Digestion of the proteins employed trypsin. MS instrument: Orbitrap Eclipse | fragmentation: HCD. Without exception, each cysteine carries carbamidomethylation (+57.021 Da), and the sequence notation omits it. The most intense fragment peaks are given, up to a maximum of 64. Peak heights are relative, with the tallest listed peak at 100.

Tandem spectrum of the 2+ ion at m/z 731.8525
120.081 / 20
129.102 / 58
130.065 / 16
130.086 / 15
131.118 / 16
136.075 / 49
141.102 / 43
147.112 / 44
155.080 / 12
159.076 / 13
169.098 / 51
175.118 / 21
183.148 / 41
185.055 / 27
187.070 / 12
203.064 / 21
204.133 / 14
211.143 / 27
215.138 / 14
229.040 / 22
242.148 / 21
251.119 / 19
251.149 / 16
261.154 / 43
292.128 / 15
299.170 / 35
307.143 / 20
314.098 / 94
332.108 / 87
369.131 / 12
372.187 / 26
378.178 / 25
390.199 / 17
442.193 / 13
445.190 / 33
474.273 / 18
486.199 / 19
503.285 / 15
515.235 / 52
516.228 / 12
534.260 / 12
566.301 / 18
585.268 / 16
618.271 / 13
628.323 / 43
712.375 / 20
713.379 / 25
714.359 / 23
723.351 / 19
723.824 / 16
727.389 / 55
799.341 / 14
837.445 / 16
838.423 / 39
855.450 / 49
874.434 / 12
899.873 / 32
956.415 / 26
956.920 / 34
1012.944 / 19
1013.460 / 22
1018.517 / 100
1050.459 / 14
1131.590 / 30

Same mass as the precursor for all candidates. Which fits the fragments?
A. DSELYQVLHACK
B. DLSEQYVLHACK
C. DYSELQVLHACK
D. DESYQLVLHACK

Choose A, DSELYQVLHACK.

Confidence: 0.99
Identified fragments: 129.102 is y1-H2O+, 130.086 is y1-NH3+, 136.075 is immonium Y, 147.112 is y1+, 185.055 is b2-H2O+, 203.064 is b2+, 251.149 is internal-LH, 292.128 is internal-YQ, 307.143 is y2+, 314.098 is b3-H2O+, 332.108 is b3+, 369.131 is internal-HAC, 378.178 is y3+, 445.190 is b4+, 515.235 is y4+, 534.260 is b9-H2O++, 566.301 is y9++, 628.323 is y5+, 727.389 is y6+, 838.423 is y7-NH3+, 855.450 is y7+, 1018.517 is y8+, 1131.590 is y9+